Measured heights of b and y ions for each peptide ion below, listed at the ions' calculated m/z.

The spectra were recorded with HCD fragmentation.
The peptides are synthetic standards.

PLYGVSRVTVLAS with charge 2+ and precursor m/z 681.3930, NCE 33
106.050 8 y1+
177.087 22 y2+
211.144 100 b2+
290.171 4 y3+
374.207 16 b3+
387.219 4 b7++
389.239 1 y4+
431.229 10 b4+
436.753 9 b8++
466.282 1 y9++
487.277 56 b9++
530.297 4 b5+
536.811 29 b10++
593.353 9 b11++
617.329 1 b6+
628.872 2 b12++
745.457 4 y7+
773.430 5 b7+
832.489 20 y8+
872.499 5 b8+
931.557 9 y9+
973.547 20 b9+
988.579 49 y10+
1072.615 42 b10+
1151.642 100 y11+
1185.699 18 b11+
1256.736 1 b12+
1264.726 20 y12+

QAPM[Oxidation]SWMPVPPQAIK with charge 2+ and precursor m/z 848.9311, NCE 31
147.113 6 y1+
200.103 3 b2+
260.197 3 y2+
297.156 4 b3+
331.234 3 y3+
444.191 1 b4+
459.293 1 y4+
556.345 9 y5+
653.398 100 y6+
749.383 9 y13++
848.343 1 b7+
849.519 44 y8+
980.560 14 y9+
1166.639 3 y10+
1253.671 6 y11+
1497.759 1 y13+

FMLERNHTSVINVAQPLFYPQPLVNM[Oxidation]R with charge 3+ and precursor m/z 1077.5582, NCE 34
175.119 4 y1+
279.116 6 b2+
436.197 4 y3+
464.727 5 b7++
485.761 3 y8++
515.250 12 b8++
535.266 3 y4+
558.766 42 b9++
608.301 41 b10++
648.350 4 y5+
664.843 27 b11++
677.344 3 b5+
721.864 100 b12++
745.403 19 y6+
771.398 38 b13++
791.387 5 b6+
806.917 23 b14++
870.946 20 b15++
873.461 3 y7+
919.473 3 b16++
928.446 11 b7+
970.514 48 y8+
1029.493 5 b8+
1116.526 4 b9+
1133.577 12 y9+
1215.594 9 b10+
1280.646 8 y10+
1328.678 8 b11+
1442.721 6 b12+
1490.782 21 y12+
1541.789 3 b13+
1612.826 7 b14+
1689.878 2 y14+
1740.885 10 b15+

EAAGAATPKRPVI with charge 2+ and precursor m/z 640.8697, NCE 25
201.087 16 b2+
272.124 11 b3+
328.223 16 y3+
329.146 13 b4+
400.183 27 b5+
405.763 5 y7++
441.282 7 y8++
471.220 22 b6+
476.801 13 y9++
477.262 4 b10++
484.324 12 y4+
505.311 42 y10++
525.788 2 b11++
540.830 78 y11++
572.267 22 b7+
575.322 33 b12++
576.348 21 y12++
709.472 100 y6+
810.520 48 y7+
881.557 49 y8+
952.594 12 y9+
953.516 13 b10+
1009.615 18 y10+
1080.652 9 y11+

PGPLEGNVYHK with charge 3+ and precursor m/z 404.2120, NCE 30
147.113 29 y1+
155.081 80 b2+
224.121 5 y3++
252.134 36 b3+
273.655 9 y4++
284.172 60 y2+
330.677 4 y5++
359.188 13 y6++
365.218 100 b4+
447.235 85 y3+
480.251 6 y8++
494.261 27 b5+
528.777 24 y9++
546.303 45 y4+
551.282 13 b6+
557.288 21 y10++
660.346 13 y5+
665.325 17 b7+
717.368 41 y6+
764.394 5 b8+
846.410 36 y7+
959.495 21 y8+

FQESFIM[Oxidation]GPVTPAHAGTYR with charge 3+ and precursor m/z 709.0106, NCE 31
175.119 11 y1+
276.134 98 b2+
338.182 5 y2+
352.677 16 y6++
388.196 2 y7++
405.177 25 b3+
436.722 30 y8++
439.230 2 y3+
487.246 22 y9++
492.209 8 b4+
496.251 22 y4+
567.289 26 y5+
585.307 22 y11++
613.817 48 y12++
639.277 3 b5+
687.335 60 y13++
704.347 19 y6+
743.877 34 y14++
752.361 3 b6+
775.385 11 y7+
817.411 14 y15++
860.927 24 y16++
872.437 100 y8+
925.449 31 y17++
956.418 4 b8+
973.485 29 y9+
1072.553 5 y10+
1169.606 16 y11+
1226.628 34 y12+
1373.663 7 y13+

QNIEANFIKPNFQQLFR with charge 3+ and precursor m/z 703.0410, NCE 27
175.119 28 y1+
243.109 29 b2+
525.280 35 y8++
589.327 50 y9++
645.870 38 y10++
719.404 41 y11++
776.425 77 y12++
811.944 86 y13++
876.465 88 y14++
933.007 59 y15++
990.029 9 y16++
1049.553 100 y8+

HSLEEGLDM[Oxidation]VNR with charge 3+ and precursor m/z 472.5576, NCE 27
175.119 11 y1+
225.098 11 b2+
268.136 7 y4++
289.162 28 y2+
298.637 8 b5++
325.650 19 y5++
327.148 7 b6++
338.182 10 b3+
382.192 6 y6++
383.690 2 b7++
388.230 43 y3+
410.703 1 y7++
441.204 2 b8++
467.225 36 b4+
535.266 33 y4+
596.267 15 b5+
650.293 90 y5+
653.289 100 b6+
763.377 4 y6+
766.373 15 b7+
820.398 6 y7+
881.400 14 b8+
1028.435 4 b9+

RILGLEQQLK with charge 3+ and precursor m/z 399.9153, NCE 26
147.113 39 y1+
260.197 37 y2+
270.192 12 b2+
383.277 7 b3+
388.255 5 y3+
440.298 100 b4+
516.314 19 y4+
553.382 43 b5+
645.357 36 y5+
682.425 8 b6+
810.483 5 b7+
815.462 4 y7+
938.542 1 b8+

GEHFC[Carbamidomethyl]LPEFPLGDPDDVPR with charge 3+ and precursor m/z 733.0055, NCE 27
175.119 32 y1+
349.677 10 y6++
486.267 12 y4+
540.770 100 y10++
559.242 30 b9++
607.769 27 b10++
614.304 17 y11++
698.347 94 y6+
744.313 47 b6+
813.374 13 y7+
870.395 70 y8+
970.409 47 b8+
983.479 32 y9+
1080.532 60 y10+
1117.477 77 b9+

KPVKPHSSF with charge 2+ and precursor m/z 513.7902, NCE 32
166.086 57 y1+
226.155 13 b2+
253.118 22 y2+
325.223 12 b3+
387.735 11 b7++
449.743 50 y8++
574.262 74 y5+
687.430 12 b6+
702.357 32 y6+
801.425 29 y7+
898.478 100 y8+

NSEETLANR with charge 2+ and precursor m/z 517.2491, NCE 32
175.119 10 y1+
202.082 42 b2+
237.145 1 y4++
287.669 1 y5++
289.162 16 y2+
331.125 17 b3+
352.190 1 y6++
360.199 55 y3+
460.167 3 b4+
460.228 1 y8++
473.283 43 y4+
561.215 1 b5+
574.331 87 y5+
703.373 100 y6+
832.416 82 y7+
919.448 16 y8+

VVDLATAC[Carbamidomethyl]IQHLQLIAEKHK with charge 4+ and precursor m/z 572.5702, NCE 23
147.113 1 y1+
199.144 41 b2+
284.172 2 y2+
314.171 17 b3+
363.219 1 y6++
419.761 1 y7++
427.255 4 b4+
486.624 1 y12+++
498.292 3 b5+
539.968 2 y13+++
541.309 1 y4+
563.647 5 y14+++
597.330 16 y15+++
608.862 2 y10++
612.346 5 y5+
621.009 37 y16+++
658.703 13 y17+++
672.891 4 y11++
697.046 100 y18+++
725.430 3 y6+
729.433 5 y12++
730.068 13 y19+++
781.922 2 b14++
809.448 15 y13++
830.408 1 b8+
838.515 1 y7+
844.967 18 y14++
895.491 24 y15++
931.009 24 y16++